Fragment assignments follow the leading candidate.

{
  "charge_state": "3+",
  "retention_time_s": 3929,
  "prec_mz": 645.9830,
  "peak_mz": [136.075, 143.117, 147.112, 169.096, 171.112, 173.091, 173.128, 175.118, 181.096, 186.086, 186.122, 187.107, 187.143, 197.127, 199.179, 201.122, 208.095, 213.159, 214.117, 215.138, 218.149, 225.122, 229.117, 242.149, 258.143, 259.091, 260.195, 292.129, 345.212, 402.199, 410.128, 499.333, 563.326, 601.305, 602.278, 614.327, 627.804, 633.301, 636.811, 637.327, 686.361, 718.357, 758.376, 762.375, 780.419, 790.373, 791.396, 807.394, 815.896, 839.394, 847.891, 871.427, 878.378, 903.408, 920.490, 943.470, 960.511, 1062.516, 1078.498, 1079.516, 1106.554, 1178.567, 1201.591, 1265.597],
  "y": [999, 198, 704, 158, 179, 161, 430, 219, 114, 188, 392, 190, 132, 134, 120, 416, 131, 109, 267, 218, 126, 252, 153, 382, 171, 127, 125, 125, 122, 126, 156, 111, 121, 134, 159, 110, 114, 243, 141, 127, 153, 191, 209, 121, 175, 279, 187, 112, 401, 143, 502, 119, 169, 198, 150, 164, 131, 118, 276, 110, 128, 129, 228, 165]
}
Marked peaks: y1 +K (147.112), y2 +I (260.195), y4 +RM[Oxidation] (563.326), y7 +EID (920.490), y9 +Q[Deamidated]E (1178.567), y10 +S (1265.597), y10++ (633.301), y12++ +GL (718.357), y14++ +GS (790.373), y15++ +D (847.891), b2 +IQ (242.149), b8 (758.376), y4-CH4SO (499.333), y10-CH4SO (1201.591), y10-CH4SO++ (601.305), y12-CH4SO++ (686.361), y15-CH4SO++ (815.896), y15-NH3++ (839.394), y16-NH3++ (903.408), b2-NH3 (225.122), SGL internal (258.143)
Possible peptides:
#1 IQDGSGLSQ[Deamidated]EEIDRM[Oxidation]IK: highly likely, 95%
Modifications: deamidation on Q9 and oxidation on M15
Precursor mass error: +0.9 ppm
Bond coverage: 9 of 16
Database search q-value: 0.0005
Precursor neutral mass: 1934.927 Da
Order not fixed by the main ion series: I1-Q2, G4-S5, G6-L7, Q9-E10, E11-D13, R14-M15

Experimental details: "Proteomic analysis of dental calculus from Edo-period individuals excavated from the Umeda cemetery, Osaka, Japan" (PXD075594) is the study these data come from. Conditions of this sample: organism: Homo sapiens; material: dental calculus (archaeological). The proteins were cleaved with trypsin. Measured on Q Exactive Plus (HCD).